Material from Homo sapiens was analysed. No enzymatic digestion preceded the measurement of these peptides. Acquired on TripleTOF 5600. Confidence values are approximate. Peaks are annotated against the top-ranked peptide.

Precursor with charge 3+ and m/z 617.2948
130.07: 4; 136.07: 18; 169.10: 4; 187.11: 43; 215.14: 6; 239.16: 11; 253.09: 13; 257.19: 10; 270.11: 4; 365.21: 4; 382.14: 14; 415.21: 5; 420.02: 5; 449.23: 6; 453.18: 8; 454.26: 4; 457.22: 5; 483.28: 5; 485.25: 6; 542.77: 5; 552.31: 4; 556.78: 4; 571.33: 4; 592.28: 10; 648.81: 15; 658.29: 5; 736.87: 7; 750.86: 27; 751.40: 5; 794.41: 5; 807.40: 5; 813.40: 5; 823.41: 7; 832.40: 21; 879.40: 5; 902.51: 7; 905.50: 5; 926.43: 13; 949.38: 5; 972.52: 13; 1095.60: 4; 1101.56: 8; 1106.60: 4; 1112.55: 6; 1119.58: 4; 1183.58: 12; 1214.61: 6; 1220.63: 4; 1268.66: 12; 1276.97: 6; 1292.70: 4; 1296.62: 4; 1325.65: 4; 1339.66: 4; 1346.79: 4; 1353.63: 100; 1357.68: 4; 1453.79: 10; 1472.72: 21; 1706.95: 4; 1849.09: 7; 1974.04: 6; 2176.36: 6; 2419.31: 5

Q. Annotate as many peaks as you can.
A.
| m/z | ion |
|---|---|
| 187.11 | y2 |
| 1183.58 | y10 |
| 253.09 | b2 |
| 382.14 | b3 |
| 453.18 | b4 |
| 823.41 | b7 |
| 926.43 | b8 |
| 592.28 | b10 2+ |
| 1296.62 | b11 |
| 648.81 | b11 2+ |
| 1353.63 | b12 |
| 750.86 | b13 2+ |
| 832.40 | b14 2+ |
| 169.10 | y2-H2O |
| 1325.65 | a12 |
| 215.14 | TL internal |

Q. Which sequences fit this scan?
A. DHEATLRCWALGFYPA - 0.98

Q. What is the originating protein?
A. HLA class I histocompatibility antigen, A alpha chain (HLA-A, P04439), residues 220 to 235; it is shared, with other genes numbering 5.